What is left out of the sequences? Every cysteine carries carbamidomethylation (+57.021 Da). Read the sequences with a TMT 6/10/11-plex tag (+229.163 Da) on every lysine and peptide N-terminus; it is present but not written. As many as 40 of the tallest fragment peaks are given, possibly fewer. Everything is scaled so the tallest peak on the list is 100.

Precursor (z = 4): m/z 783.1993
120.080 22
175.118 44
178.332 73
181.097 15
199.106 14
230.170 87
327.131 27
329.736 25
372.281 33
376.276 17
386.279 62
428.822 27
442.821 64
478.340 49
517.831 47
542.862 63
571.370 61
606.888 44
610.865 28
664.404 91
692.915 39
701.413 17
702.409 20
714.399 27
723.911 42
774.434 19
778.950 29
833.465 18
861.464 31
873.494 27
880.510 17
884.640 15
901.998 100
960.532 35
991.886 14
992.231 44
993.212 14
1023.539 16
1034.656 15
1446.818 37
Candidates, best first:
1) AKIIAEGAN(+0.98)GPTTPEADKIFLER [confident, 99%]
Modifications: deamidation on N9 | Molecular formula: C132[13C]12H236N31[15N]3O42 | Calculated monoisotopic mass: 3128.7690 Da | Precursor mass error: -0.3 ppm | Share of listed intensity explained: 72% | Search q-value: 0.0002 | Neutral mass: 3128.768 Da | Order taken from the database: A1-K2, P11-T12, P14-E15, A16-D17, K18-E22
Identified fragments: Imm-F = 120.080, y1 = 175.118, internal PT-H2O = 181.097, internal PT = 199.106, tag ion = 230.170, b2++ = 329.736, b3++ = 386.279, b4++ = 442.821, b5++ = 478.340, y6++ = 517.831, b6++ = 542.862, b7++ = 571.370, b8++ = 606.888, y8++ = 610.865, b9++ = 664.404, b10++ = 692.915, y10++ = 723.911, y11++ = 774.434, p-NH3++++ = 778.950, y13++ = 873.494, b4 = 884.640, y14++ = 901.998, y17++ = 1023.539, y6 = 1034.656, y10 = 1446.818

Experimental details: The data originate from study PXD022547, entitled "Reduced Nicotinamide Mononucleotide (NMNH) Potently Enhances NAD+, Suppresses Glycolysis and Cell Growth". Material from Homo sapiens was analysed. Recorded for this sample: material: cultured cells. The protease used was trypsin. Acquisition: HCD on Orbitrap Fusion Lumos.